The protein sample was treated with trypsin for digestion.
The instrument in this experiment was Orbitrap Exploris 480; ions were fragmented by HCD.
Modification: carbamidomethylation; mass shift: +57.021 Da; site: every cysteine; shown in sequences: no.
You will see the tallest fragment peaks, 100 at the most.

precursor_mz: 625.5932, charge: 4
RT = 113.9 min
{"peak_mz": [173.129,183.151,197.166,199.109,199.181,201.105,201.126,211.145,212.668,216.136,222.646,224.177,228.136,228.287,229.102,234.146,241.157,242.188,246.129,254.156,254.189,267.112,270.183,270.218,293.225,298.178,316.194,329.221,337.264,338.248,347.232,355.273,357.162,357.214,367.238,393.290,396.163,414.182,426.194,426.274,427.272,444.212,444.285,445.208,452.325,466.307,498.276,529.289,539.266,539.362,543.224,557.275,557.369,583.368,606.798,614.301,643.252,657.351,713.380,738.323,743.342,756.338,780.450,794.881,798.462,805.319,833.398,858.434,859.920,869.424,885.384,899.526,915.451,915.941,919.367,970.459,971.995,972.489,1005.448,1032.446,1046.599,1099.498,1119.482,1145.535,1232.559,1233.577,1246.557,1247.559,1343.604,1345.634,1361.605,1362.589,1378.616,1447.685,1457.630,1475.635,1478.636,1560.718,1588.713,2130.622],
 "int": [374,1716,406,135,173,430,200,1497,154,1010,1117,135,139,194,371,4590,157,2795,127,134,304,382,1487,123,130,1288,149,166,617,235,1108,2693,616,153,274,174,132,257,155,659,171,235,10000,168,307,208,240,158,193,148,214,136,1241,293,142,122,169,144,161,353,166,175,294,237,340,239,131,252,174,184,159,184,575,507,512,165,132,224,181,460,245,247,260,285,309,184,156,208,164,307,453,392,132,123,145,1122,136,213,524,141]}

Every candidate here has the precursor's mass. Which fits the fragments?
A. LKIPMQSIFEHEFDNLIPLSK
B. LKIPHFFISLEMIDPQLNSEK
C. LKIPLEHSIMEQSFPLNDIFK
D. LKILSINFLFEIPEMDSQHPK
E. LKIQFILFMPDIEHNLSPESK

Answer: A
A count of matched b and y ions gives 15 for A, 3 for B, 3 for C, 2 for D and 3 for E.

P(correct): 99%
Annotation: 234.146 y2, 347.232 y3, 444.285 y4, 222.646 y4++, 557.369 y5, 899.526 y8, 1046.599 y9, 242.188 b2, 355.273 b3, 452.325 b4, 583.368 b5, 798.462 b7, 858.434 b14++, 915.451 b15++, 971.995 b16++, 216.136 y2-H2O, 329.221 y3-H2O, 426.274 y4-H2O, 539.362 y5-H2O, 270.183 y5-H2O++, 224.177 b2-H2O, 337.264 b3-H2O, 338.248 b3-NH3, 780.450 b7-H2O, 173.129 int SI-CO, 183.151 int IP-CO, 201.105 int PM-CO, 201.126 int SI, 211.145 int IP, 228.136 int NL, 229.102 int PM, 267.112 int EH, 298.178 int PLS, 357.162 int PMQ, 414.182 int FEH, 543.224 int FEHE, 557.275 int PMQSI, 972.489 b16++ isotope